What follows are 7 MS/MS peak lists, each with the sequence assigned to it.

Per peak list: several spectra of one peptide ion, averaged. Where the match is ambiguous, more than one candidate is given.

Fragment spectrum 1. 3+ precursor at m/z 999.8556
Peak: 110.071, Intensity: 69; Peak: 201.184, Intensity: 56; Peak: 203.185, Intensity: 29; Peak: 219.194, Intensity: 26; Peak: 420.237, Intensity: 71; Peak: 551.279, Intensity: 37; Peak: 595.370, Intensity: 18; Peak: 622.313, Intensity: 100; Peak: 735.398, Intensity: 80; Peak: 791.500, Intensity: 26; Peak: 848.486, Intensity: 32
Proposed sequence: [iTRAQ8plex]-DMAIIAMGIEIESHEFDPVGSK[iTRAQ8plex]
How sure: 90%
Interpreted peaks:
110.071 → imm H
420.237 → b1
551.279 → b2
595.370 → y3
622.313 → b3
735.398 → b4
791.500 → y5
848.486 → b5

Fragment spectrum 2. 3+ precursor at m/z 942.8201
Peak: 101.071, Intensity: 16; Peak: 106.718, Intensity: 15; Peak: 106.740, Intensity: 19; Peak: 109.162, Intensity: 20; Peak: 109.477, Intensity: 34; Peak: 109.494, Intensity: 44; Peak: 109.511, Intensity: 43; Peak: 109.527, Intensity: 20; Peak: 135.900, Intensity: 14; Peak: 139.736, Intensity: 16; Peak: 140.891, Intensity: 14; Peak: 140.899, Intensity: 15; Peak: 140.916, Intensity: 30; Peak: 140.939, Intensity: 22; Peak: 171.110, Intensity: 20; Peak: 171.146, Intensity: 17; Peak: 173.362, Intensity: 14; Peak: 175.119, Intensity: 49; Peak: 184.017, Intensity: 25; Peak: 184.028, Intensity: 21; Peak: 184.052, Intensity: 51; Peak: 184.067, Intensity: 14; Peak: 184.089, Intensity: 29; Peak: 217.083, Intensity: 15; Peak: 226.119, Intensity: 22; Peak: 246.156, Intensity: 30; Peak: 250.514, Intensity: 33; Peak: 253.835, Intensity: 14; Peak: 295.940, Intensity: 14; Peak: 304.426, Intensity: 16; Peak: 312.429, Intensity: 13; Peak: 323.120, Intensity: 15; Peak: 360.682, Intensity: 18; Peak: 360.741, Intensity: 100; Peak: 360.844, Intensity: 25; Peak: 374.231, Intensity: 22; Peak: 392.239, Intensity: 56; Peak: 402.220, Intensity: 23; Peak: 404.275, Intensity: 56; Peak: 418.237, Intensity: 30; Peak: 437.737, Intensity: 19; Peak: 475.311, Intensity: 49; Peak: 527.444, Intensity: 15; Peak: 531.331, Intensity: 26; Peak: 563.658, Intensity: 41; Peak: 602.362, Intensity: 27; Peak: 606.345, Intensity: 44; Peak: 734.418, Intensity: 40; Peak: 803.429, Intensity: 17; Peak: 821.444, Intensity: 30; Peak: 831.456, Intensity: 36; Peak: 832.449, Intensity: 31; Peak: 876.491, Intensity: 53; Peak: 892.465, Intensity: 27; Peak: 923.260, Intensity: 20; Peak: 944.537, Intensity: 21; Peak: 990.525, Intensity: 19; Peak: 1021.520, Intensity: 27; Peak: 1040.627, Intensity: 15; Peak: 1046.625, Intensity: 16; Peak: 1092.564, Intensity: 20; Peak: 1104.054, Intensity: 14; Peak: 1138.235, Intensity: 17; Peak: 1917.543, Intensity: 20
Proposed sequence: [iTRAQ8plex]-VAMQSAEASGSLSEQ[Deamidated]TLTQALATAR
How sure: 90%
Not ruled out: [iTRAQ8plex]-VAMQSAEASGSLSEQTLTQ[Deamidated]ALATAR (confidence 5%)
Interpreted peaks (best match):
101.071 → imm Q
175.119 → y1
246.156 → y2
404.275 → b1
418.237 → y4
475.311 → b2
531.331 → y5
602.362 → y6
606.345 → b3
734.418 → b4
803.429 → b5-H2O
821.444 → b5
831.456 → y8
832.449 → y8 M+1
892.465 → b6
944.537 → y9
1021.520 → b7
1092.564 → b8

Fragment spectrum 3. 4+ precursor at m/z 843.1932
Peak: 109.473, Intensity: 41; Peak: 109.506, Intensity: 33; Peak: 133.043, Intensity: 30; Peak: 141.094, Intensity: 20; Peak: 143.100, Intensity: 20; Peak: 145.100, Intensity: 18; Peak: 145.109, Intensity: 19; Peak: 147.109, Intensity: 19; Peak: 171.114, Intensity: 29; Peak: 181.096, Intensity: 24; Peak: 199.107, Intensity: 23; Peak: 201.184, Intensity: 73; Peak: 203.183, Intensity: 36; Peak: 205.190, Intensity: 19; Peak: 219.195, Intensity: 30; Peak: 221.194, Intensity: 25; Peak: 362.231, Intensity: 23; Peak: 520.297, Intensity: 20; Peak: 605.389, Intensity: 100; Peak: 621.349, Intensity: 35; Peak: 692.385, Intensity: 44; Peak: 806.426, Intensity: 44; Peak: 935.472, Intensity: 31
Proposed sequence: [iTRAQ8plex]-GTGTANQC[Carbamidomethyl]PTIDGGSETFSFK[iTRAQ8plex]PGK[iTRAQ8plex]
How sure: 90%
Interpreted peaks:
133.043 → imm C(cam)
362.231 → b1
520.297 → b3
605.389 → y3
621.349 → b4
692.385 → b5
806.426 → b6

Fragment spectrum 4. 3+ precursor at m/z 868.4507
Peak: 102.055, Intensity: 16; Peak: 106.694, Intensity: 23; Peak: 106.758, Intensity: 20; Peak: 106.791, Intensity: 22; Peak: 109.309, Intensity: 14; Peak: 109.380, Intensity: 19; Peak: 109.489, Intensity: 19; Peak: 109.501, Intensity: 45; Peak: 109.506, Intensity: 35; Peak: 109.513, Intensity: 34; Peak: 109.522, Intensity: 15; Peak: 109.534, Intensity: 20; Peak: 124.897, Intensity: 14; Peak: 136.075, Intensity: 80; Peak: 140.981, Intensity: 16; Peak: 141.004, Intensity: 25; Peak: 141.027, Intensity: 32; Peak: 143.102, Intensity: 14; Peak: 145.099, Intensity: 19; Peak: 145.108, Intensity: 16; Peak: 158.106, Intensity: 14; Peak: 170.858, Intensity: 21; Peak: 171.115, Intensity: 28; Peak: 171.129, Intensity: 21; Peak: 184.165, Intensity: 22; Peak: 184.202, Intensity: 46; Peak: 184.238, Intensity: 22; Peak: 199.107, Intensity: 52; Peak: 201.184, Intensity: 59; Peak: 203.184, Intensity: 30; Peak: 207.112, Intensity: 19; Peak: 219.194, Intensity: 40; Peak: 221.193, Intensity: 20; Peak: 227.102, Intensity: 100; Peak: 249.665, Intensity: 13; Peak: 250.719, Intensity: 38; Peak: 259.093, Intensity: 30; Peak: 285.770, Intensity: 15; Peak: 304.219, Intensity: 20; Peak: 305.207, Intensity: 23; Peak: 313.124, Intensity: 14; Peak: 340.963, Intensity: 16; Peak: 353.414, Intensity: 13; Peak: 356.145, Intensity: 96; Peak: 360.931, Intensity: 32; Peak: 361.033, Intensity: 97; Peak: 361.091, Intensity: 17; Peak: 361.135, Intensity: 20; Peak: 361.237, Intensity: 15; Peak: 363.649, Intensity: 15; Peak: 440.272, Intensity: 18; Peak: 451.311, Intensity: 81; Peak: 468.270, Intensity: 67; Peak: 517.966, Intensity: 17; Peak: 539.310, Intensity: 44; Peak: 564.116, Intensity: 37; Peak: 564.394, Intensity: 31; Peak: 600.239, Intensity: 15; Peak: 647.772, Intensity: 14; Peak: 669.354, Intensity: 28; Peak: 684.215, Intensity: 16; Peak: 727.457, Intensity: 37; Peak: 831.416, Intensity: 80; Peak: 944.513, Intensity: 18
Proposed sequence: [iTRAQ8plex]-YAEYLDSFEPEEVYLK[iTRAQ8plex]
How sure: 90%
Interpreted peaks:
102.055 → imm E
136.075 → imm Y
305.207 → intact tag
356.145 → int EPE
440.272 → a1
451.311 → y1
468.270 → b1
539.310 → b2
564.394 → y2
727.457 → y3
831.416 → b4
944.513 → b5

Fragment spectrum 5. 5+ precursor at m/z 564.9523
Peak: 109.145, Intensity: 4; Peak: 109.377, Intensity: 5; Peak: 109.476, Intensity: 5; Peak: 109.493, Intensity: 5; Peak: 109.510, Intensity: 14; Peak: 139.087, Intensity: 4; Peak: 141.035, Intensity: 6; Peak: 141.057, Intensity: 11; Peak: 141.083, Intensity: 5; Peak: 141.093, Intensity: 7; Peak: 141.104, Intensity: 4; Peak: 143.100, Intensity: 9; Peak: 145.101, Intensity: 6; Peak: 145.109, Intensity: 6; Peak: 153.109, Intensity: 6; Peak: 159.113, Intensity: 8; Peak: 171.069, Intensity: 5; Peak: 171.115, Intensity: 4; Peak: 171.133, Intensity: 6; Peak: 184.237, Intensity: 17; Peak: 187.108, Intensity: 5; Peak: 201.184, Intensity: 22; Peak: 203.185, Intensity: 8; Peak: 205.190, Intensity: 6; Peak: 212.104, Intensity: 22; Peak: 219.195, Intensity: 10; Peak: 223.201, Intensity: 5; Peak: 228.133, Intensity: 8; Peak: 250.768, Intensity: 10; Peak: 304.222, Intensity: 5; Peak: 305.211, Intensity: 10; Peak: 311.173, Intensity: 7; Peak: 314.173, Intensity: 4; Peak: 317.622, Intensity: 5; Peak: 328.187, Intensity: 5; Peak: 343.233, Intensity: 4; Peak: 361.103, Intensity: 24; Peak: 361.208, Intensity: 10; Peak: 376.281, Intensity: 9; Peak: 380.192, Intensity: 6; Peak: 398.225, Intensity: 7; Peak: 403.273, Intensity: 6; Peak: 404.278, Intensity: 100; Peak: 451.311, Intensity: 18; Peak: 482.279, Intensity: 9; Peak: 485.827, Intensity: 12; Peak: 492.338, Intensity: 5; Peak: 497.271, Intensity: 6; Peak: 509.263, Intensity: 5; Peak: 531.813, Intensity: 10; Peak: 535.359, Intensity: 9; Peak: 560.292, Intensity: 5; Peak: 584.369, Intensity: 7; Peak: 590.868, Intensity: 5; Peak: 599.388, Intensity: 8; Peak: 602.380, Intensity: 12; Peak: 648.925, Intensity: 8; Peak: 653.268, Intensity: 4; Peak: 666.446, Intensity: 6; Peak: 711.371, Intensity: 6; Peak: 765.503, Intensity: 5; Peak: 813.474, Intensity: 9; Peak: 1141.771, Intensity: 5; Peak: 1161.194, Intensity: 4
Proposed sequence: [iTRAQ8plex]-VPTPNVSVVDLVVQVSK[iTRAQ8plex]K[iTRAQ8plex]
How sure: 90%
Interpreted peaks:
305.211 → intact tag
311.173 → int PNV
314.173 → int VVD
328.187 → int VDL
376.281 → a1
404.278 → b1
451.311 → y1
485.827 → y3^2
497.271 → int PNVSV
509.263 → int PTPNV
535.359 → y4^2
584.369 → b3-H2O
590.868 → y5-NH3^2
599.388 → y5^2
602.380 → b3
648.925 → y6^2
813.474 → b5

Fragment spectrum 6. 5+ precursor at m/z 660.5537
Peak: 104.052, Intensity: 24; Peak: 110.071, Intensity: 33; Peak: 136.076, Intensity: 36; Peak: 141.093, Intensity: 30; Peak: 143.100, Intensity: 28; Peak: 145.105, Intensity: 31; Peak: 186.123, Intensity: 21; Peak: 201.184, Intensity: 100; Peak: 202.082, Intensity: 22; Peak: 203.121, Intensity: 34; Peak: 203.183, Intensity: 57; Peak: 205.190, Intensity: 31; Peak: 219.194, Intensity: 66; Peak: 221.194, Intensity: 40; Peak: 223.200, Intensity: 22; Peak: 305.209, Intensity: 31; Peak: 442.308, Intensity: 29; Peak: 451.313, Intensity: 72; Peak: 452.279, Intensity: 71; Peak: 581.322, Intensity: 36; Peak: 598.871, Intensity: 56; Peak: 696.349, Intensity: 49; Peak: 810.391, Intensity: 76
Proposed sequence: [iTRAQ8plex]-FEDNFDATSNLNVMVTPTDK[iTRAQ8plex]K[iTRAQ8plex]
How sure: 90%
Interpreted peaks:
104.052 → imm M
202.082 → int SN
305.209 → intact tag
442.308 → y2^2
451.313 → y1
452.279 → b1
581.322 → b2
598.871 → y5^2
696.349 → b3
810.391 → b4

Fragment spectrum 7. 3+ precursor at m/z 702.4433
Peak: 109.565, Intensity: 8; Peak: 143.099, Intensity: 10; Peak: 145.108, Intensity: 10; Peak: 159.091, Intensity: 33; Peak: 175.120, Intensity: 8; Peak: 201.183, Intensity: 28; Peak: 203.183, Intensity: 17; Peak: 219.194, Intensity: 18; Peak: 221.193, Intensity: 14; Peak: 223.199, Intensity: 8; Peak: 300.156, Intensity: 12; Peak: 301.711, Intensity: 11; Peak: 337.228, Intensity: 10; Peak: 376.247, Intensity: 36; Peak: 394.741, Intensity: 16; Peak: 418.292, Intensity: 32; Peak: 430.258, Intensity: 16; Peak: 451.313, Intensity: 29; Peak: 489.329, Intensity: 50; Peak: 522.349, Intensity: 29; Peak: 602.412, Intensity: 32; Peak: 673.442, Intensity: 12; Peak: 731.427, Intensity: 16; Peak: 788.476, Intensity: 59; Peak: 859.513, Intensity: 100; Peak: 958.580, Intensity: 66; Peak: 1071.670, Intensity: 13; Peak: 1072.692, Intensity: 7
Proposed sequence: [iTRAQ8plex]-AILADAVILATGAVAK[iTRAQ8plex]
How sure: 99%
Interpreted peaks:
300.156 → int LAD
376.247 → b1
451.313 → y1
489.329 → b2
522.349 → y2
602.412 → b3
788.476 → b5
859.513 → b6
958.580 → b7
1071.670 → b8

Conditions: Organism: Arabidopsis thaliana. How were the ions fragmented? By HCD.